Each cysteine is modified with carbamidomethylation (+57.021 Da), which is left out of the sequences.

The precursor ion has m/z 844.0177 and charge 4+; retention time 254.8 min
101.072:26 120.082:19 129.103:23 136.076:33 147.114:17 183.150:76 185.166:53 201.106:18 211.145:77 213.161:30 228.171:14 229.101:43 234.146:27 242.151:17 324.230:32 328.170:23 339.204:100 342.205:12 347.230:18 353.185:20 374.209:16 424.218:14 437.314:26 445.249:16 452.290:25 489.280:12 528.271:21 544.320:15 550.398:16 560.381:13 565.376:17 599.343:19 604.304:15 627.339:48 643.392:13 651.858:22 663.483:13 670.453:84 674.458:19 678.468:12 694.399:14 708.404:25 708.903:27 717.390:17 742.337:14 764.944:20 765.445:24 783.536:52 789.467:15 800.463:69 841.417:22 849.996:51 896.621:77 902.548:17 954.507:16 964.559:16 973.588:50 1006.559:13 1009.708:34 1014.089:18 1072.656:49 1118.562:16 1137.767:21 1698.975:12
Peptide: LVEEGVPKEHLALLAVPMVPLQIILPLIISK
Probability correct: 0.99
PTMs: none | Calculated mass: 3372.0234 Da | Error: +5.4 ppm | Backbone bonds with an ion: 18 of 30 | From protein: Acetyl-coenzyme A transporter 1 (SLC33A1, O00400) | Species: Homo sapiens
Marked peaks:
  101.072 immonium Q
  129.103 y1-18
  147.114 y1
  183.150 PL-28 internal
  185.166 a2
  201.106 PM-28 internal
  211.145 PL internal
  213.161 b2
  229.101 PM internal
  234.146 y2
  242.151 LQ internal
  324.230 ILP internal
  328.170 VPM internal
  339.204 PLQ internal
  342.205 b3
  347.230 y3
  437.314 IILP internal
  452.290 PLQI internal
  528.271 b5
  560.381 y10-18(2+)
  565.376 PLQII internal
  599.343 a6
  627.339 b6
  651.858 b12(2+)
  670.453 y6
  674.458 y12(2+)
  708.404 b13(2+)
  708.903 b13(2+) isotope
  764.944 b14(2+)
  765.445 b14(2+) isotope
  783.536 y7
  800.463 b15(2+)
  849.996 b16(2+)
  896.621 y8
  1009.708 y9
  1137.767 y10
  1698.975 b16

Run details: The analysed material came from Homo sapiens. Experimental condition: material: cell line; strain: OVCA433. Protein cleavage by trypsin. Fragmentation = HCD.